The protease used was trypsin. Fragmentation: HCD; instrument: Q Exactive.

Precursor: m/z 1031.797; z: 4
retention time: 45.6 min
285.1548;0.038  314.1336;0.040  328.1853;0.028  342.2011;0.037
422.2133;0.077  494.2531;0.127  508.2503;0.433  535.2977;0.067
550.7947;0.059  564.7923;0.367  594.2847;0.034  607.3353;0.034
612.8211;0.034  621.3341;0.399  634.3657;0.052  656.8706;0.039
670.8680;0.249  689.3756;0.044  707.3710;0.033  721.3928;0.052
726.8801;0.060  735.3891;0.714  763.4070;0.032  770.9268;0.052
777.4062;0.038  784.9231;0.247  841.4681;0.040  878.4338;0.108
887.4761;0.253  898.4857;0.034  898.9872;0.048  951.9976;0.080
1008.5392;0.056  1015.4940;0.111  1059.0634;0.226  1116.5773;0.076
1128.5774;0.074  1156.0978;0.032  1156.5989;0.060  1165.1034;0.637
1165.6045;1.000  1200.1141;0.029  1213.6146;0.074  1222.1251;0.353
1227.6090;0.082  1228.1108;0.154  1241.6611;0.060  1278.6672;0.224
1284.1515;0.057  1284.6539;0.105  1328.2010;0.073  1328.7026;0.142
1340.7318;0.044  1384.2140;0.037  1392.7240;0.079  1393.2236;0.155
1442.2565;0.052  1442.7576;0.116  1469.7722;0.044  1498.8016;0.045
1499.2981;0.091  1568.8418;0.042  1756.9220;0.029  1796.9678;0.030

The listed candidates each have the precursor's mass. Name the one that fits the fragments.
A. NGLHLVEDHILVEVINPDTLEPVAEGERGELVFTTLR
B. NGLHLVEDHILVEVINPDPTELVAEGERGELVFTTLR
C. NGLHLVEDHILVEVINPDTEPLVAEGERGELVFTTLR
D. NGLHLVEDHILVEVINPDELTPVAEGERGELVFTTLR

A: NGLHLVEDHILVEVINPDTLEPVAEGERGELVFTTLR.

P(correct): 0.99
Ion assignments: b3 (285.1548), PDT internal (314.1336), VEV internal (328.1853), LVE internal (342.2011), b4 (422.2133), b9^2+ (508.2503), b5 (535.2977), b10^2+ (564.7923), b11-NH3^2+ (612.8211), b11^2+ (621.3341), b6 (634.3657), b12^2+ (670.8680), y12^2+ (689.3756), b13-NH3^2+ (726.8801), b13^2+ (735.3891), b7 (763.4070), b14^2+ (784.9231), b15^2+ (841.4681), b8 (878.4338), y16^2+ (887.4761), b16^2+ (898.4857), b16^2+ 13C (898.9872), y17^2+ (951.9976), y18^2+ (1008.5392), b9 (1015.4940), y19^2+ (1059.0634), y20^2+ (1116.5773), b10 (1128.5774), y21-H2O^2+ (1156.0978), y21-NH3^2+ (1156.5989), y21^2+ (1165.1034), y21^2+ 13C (1165.6045), y22-NH3^2+ (1213.6146), y22^2+ (1222.1251), b11 (1241.6611), y23^2+ (1278.6672), y24^2+ (1328.2010), y24^2+ 13C (1328.7026), b12 (1340.7318), y25-NH3^2+ (1384.2140), y25^2+ (1392.7240), y25^2+ 13C (1393.2236), y26^2+ (1442.2565), y26^2+ 13C (1442.7576), b13 (1469.7722), y27^2+ (1498.8016), y27^2+ 13C (1499.2981), b14 (1568.8418), y16-NH3 (1756.9220)